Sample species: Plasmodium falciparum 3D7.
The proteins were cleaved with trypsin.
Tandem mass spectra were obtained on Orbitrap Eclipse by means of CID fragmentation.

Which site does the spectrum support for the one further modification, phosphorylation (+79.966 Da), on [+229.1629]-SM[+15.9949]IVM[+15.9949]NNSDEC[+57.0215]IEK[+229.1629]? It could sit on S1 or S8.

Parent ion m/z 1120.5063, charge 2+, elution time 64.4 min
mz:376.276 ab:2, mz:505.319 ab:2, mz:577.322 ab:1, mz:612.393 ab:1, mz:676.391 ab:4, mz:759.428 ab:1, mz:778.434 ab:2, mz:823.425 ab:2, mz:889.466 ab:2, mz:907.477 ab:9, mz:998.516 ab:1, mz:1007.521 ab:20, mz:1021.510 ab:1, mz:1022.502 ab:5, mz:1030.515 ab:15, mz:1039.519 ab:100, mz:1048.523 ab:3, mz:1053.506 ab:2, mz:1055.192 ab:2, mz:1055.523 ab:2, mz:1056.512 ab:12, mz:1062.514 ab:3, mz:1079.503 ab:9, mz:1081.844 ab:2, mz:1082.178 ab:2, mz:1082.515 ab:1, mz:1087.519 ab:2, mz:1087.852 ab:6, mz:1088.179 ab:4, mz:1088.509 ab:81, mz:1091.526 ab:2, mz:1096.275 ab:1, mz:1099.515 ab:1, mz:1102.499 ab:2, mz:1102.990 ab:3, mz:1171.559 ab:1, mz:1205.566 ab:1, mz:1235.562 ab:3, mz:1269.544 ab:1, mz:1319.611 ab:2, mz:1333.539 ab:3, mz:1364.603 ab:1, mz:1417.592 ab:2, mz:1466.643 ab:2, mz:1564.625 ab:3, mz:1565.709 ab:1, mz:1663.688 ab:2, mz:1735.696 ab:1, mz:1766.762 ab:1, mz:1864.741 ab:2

The assignment to S8 agrees with b(4) at 676.391, y(10) at 1564.625 and y(11) at 1663.688, while the assignment to S1 does not. The modification sits at S8, so the peptide is [+229.1629]-SM[+15.9949]IVM[+15.9949]NNS[+79.9663]DEC[+57.0215]IEK[+229.1629].

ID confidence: very high, 99%
Assigned peaks: y(1) at 376.276 | y(2) at 505.319 | b(3) at 577.322 | b(4)-64 at 612.393 | b(4) at 676.391 | b(5)-64 at 759.428 | y(4) at 778.434 | b(5) at 823.425 | y(5)-18 at 889.466 | y(5) at 907.477 | y(6) at 1022.502 | parent-64(2+) at 1088.509 | y(7)-98 at 1091.526 | y(8)-98 at 1205.566 | b(9)-98 at 1235.562 | b(9)-64 at 1269.544 | y(9)-98 at 1319.611 | b(9) at 1333.539 | b(10)-98 at 1364.603 | y(9) at 1417.592 | y(10)-98 at 1466.643 | y(10) at 1564.625 | y(11)-98 at 1565.709 | y(11) at 1663.688 | b(12) at 1735.696 | b(13)-98 at 1766.762 | b(13) at 1864.741